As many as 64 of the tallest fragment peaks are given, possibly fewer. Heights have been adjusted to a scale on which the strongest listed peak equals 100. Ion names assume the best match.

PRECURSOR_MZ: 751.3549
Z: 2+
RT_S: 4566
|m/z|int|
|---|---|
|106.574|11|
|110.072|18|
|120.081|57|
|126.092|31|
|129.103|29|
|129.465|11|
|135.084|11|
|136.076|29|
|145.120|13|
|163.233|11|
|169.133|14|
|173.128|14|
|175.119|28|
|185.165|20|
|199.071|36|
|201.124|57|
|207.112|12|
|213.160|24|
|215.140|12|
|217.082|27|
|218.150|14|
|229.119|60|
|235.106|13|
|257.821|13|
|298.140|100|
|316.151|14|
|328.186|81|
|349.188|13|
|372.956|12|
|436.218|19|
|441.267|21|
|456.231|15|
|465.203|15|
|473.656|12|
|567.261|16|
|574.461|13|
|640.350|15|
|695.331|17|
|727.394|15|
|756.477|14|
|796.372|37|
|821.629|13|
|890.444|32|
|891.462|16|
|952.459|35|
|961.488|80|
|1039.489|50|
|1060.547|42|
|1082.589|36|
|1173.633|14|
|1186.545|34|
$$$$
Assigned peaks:
- y2+ +AK, 218.150
- y3+ +M, 349.188
- y4+ +S, 436.218
- y5+ +M, 567.261
- y7+ +GA, 695.331
- y8+ +T, 796.372
- y10+ +GV, 952.459
- y11+ +S, 1039.489
- y12+ +F, 1186.545
- b2+ +DT, 217.082
- b3+ +V, 316.151
- y1-H2O+, 129.103
- y2-NH3+, 201.124
- b2-H2O+, 199.071
- b3-H2O+, 298.140
- immonium F, 120.081
ID: DTVFSGVTGAMSMAK (high, 99%)
Error: -0.0 ppm; Share of listed intensity explained: 41%; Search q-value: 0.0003; Taxon: Homo sapiens; Residues whose order the peaks leave open: D1-T2, G6-V7, G9-A10, A14-K15
Probable co-eluting peptide: DIVLVAYSALGSHR, 2+, precursor 750.91. Ions: y1+ 175.119, b2+ 229.119, b3+ 328.186, y4+ 456.231, y6+ 640.350, y8+ 890.444, y9+ 961.488, y10+ 1060.547, y11+ 1173.633

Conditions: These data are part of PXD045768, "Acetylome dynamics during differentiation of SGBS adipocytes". Origin (species): Homo sapiens. Urea lysis, reduction/alkylation, tryptic digestion, acetyl-lysine peptide immunoaffinity enrichment (PTMScan); label-free nanoLC C18 170 min gradient, Q Exactive HF positive-mode DDA top 10. The digestion used trypsin. Which instrument? Q Exactive HF.